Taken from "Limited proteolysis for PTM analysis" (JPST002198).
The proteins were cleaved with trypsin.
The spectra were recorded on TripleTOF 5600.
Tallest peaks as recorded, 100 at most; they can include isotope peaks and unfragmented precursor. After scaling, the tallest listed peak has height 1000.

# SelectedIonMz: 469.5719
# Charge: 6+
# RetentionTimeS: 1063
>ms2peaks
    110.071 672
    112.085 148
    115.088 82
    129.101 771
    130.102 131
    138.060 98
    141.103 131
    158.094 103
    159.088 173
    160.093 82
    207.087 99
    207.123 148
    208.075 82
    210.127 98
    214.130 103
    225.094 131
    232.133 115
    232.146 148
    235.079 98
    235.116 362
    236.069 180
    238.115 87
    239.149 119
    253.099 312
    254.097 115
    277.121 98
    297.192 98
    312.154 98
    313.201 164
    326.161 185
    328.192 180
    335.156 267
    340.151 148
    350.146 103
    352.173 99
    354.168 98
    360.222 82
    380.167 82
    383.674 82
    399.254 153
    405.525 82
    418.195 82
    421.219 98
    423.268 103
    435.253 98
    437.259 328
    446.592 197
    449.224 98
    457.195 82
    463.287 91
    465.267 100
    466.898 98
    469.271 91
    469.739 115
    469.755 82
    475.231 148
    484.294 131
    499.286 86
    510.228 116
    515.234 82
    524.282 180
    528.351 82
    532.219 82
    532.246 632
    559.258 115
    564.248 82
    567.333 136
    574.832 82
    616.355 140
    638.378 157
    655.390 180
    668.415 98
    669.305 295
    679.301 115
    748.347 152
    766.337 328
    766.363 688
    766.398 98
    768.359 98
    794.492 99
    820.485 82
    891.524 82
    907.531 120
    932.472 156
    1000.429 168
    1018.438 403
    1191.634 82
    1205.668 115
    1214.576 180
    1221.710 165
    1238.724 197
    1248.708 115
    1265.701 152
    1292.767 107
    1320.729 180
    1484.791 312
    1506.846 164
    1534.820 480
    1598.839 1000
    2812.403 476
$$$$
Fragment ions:
475.231	y5
238.115	y5²⁺
532.246	y6
669.305	y7
335.156	y7²⁺
766.363	y8
1018.438	y10
340.151	y10³⁺
559.258	y11²⁺
1214.576	y12
405.525	y12³⁺
499.286	b4
655.390	b5
328.192	b5²⁺
446.592	b12³⁺
1484.791	b13
1598.839	b14
158.094	y1-NH3
214.130	y2-H2O
748.347	y8-H2O
1000.429	y10-H2O
326.161	b2-NH3
574.832	b10-NH3²⁺
1248.708	b11-H2O
1320.729	b12-NH3
2812.403	parent
312.154	internal-PVD
350.146	internal-DHP
110.071	immonium H
First choice: WRGVRPTVRGTAM[+15.9949]NPVDHPHGGGEGR
Match confidence: 90%
PTMs: oxidation on M13; Precursor mass error: +1.0 ppm; Backbone bonds with an ion: 11 of 25; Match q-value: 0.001; Protein: Large ribosomal subunit protein uL2 (rplB, P60424); Location: 213-238; Protein's organism: Escherichia coli